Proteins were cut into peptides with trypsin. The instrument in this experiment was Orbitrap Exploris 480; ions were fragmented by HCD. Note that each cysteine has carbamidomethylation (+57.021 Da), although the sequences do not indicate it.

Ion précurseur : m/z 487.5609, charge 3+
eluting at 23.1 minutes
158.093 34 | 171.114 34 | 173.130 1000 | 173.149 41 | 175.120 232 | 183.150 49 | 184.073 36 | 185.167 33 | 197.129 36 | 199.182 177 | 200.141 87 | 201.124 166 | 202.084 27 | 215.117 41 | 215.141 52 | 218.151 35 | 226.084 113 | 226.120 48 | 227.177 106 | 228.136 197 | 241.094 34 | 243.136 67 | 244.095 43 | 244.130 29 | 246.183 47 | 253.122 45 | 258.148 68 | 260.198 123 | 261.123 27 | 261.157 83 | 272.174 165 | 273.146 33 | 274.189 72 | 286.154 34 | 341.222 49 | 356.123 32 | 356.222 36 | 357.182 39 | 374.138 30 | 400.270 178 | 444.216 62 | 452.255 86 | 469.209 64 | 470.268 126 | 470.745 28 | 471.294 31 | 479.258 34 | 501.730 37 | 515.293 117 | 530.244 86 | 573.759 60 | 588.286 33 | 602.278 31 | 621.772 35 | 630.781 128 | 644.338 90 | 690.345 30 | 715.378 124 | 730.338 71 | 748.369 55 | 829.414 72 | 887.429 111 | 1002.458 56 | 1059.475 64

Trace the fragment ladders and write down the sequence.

From precursor m/z 487.5609 and charge 3+, the neutral mass comes to 1459.661 Da.

Series: y; read from: C-terminus; start: water plus a proton (19.018):
y1 175.120: +156.102 = R
y2 272.174: +97.054 = P
y3 400.270: +128.096 = K
y4 515.293: +115.023 = D
y5 644.338: +129.045 = E
y6 715.378: +71.040 = A
y8 887.429: +172.051 = possibly D + G
y9 1002.458: +115.029 = D
y10 1059.475: +57.017 = G
Remaining mass between the last y ion and MH+: 401.19 = an unresolved gap

b series from the N-terminal end, starting value H+ (1.007):
b2 201.124: +200.117 = possibly L/I + S, or T + V
b3 258.148: +57.024 = G

Across the two ladders, b 258.148 to the complement of y 1059.475: 144.05 = possibly G + S

Reading, N- to C-terminus: [200.117 Da]G[144.05 Da]GD[172.051 Da]AEDKPR (unresolved stretches are given as masses).

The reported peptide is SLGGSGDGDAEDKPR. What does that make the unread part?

200.117 = SL (calculated 200.116)
144.05 = GS (calculated 144.053)
172.051 = GD (calculated 172.048)
The peptide's calculated mass is 1459.654 Da.

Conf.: confident
Fragment matches: 173.130 (a2), 175.120 (y1), 228.136 (int. LGG), 400.270 (y3), 201.124 (b2), 272.174 (y2), 630.781 (y13²⁺), 715.378 (y6), 515.293 (y4), 887.429 (y8), 644.338 (y5), 530.244 (y10²⁺), 258.148 (b3), 1059.475 (y10), 444.216 (y8²⁺), 573.759 (y11²⁺), 1002.458 (y9), 244.095 (int. GDA), 501.730 (y9²⁺), 184.073 (int. GGS-H2O), 621.772 (y13-H2O²⁺), 158.093 (y1-NH3), 171.114 (int. LG), 602.278 (y12²⁺), 244.130 (int. DK), 202.084 (int. GGS)